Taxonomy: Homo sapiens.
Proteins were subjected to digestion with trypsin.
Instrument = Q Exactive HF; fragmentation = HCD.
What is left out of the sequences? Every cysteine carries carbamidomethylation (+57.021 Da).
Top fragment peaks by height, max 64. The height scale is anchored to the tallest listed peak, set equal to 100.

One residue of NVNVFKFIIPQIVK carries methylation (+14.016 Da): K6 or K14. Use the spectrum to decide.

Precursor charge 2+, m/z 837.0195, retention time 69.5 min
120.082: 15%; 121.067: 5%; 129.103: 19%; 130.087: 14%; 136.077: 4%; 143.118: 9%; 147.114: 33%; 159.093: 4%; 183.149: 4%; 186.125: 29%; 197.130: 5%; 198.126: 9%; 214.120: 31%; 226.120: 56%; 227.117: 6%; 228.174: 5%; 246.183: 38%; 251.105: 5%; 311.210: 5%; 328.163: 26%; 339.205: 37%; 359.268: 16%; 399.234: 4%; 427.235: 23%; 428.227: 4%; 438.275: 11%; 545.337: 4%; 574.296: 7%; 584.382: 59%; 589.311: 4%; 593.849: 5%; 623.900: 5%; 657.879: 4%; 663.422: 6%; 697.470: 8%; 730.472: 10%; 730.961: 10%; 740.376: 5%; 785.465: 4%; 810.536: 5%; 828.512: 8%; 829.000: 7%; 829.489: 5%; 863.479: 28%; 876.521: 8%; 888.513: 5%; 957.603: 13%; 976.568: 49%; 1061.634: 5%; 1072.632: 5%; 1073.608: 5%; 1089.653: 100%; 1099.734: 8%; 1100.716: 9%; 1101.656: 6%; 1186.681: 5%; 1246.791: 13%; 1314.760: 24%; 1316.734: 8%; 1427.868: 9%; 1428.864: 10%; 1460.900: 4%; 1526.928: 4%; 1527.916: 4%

y5 at 584.382, b8 at 976.568 and b9 at 1089.653: consistent with K6, not with K14. The site is K6, that is, NVNVFK(me)FIIPQIVK.

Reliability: highly likely
Interpreted peaks: 120.082 is Imm-F | 129.103 is y1-H2O | 130.087 is y1-NH3 | 147.114 is y1 | 186.125 is a2 | 198.126 is int(PQ-CO) | 214.120 is b2 | 226.120 is int(PQ) | 228.174 is y2-H2O | 246.183 is y2 | 328.163 is b3 | 339.205 is int(IPQ) | 359.268 is y3 | 399.234 is a4 | 427.235 is b4 | 438.275 is int(PQIV) | 545.337 is b9²⁺ | 574.296 is b5 | 584.382 is y5 | 593.849 is b10²⁺ | 623.900 is y10²⁺ | 657.879 is b11²⁺ | 697.470 is y6 | 730.472 is y12²⁺ | 810.536 is y7 | 828.512 is parent-NH3²⁺ | 863.479 is b7 | 957.603 is y8 | 976.568 is b8 | 1072.632 is b9-NH3 | 1089.653 is b9 | 1099.734 is y9 | 1186.681 is b10 | 1246.791 is y10 | 1314.760 is b11 | 1427.868 is b12 | 1428.864 is b12 13C | 1526.928 is b13